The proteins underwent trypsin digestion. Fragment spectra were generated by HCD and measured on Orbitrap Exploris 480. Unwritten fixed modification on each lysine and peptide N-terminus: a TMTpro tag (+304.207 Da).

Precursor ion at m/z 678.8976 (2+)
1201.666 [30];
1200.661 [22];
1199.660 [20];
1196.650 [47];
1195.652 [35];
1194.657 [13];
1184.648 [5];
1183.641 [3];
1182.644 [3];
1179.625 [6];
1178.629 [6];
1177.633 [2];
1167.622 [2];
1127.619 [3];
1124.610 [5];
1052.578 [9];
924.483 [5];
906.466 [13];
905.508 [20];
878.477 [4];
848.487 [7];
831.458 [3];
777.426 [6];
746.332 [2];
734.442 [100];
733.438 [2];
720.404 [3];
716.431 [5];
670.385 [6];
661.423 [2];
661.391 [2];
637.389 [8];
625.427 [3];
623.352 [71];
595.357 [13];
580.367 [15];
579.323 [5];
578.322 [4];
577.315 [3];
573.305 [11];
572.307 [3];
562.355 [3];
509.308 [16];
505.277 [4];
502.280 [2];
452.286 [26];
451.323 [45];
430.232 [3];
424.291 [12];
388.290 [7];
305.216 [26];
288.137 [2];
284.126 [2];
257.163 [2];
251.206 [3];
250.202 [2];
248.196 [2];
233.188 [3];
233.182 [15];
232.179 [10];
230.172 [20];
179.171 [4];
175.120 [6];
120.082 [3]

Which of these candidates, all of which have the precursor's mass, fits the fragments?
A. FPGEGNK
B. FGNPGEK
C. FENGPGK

(B)

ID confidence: 99%
Ions assigned:
120.082 → immonium F
284.126 → int. PGE
305.216 → intact tag
424.291 → a1
451.323 → y1
452.286 → b1
509.308 → b2
562.355 → y2-H2O
580.367 → y2
595.357 → a3
623.352 → b3
637.389 → y3
670.385 → p-NH3++
716.431 → y4-H2O
720.404 → b4
734.442 → y4
777.426 → b5
831.458 → y5-NH3
848.487 → y5
878.477 → a6
905.508 → y6
906.466 → b6